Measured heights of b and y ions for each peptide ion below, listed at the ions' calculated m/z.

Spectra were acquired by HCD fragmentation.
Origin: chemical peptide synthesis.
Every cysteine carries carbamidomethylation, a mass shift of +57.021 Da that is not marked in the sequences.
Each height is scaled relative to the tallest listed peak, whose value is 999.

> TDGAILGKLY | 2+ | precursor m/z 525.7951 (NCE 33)
182.081	636	y1
217.082	390	b2
274.103	261	b3
295.165	388	y2
345.140	428	b4
353.729	24	y6(2+)
378.716	14	b8(2+)
423.260	242	y3
435.258	37	b9(2+)
458.225	290	b5
475.271	12	y9(2+)
480.282	900	y4
571.309	115	b6
593.366	999	y5
628.330	47	b7
706.450	420	y6
756.425	185	b8
777.487	163	y7
834.508	200	y8
869.509	188	b9
949.535	199	y9

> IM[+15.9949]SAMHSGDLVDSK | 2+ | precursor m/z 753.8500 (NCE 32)
147.113	297	y1
234.145	999	y2
261.127	122	b2
349.172	472	y3
479.235	105	y9(2+)
697.308	161	y13(2+)
733.373	147	y7
820.405	482	y8
957.464	508	y9
1273.555	173	b12

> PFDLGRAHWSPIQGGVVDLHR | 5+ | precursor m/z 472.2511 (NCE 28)
156.593	26	y2(2+)
175.119	247	y1
213.135	98	y3(2+)
245.128	121	b2
270.648	40	y4(2+)
312.178	241	y2
320.182	380	y5(2+)
360.155	64	b3
360.851	58	b9(3+)
369.716	36	y6(2+)
389.861	360	b10(3+)
397.560	61	y11(3+)
398.227	109	y7(2+)
422.212	447	b11(3+)
425.262	363	y3
426.738	333	y8(2+)
447.733	303	b8(2+)
473.239	43	b4
490.767	130	y9(2+)
502.593	48	b13(3+)
540.289	999	y4
540.772	161	b9(2+)
584.288	859	b10(2+)
595.836	152	y11(2+)
632.815	283	b11(2+)
639.352	691	y12(2+)
639.357	691	y5
689.357	219	b12(2+)
738.426	51	y6
795.447	46	y7
810.408	119	b15(2+)
852.469	241	y8
894.458	135	b8
980.527	38	y9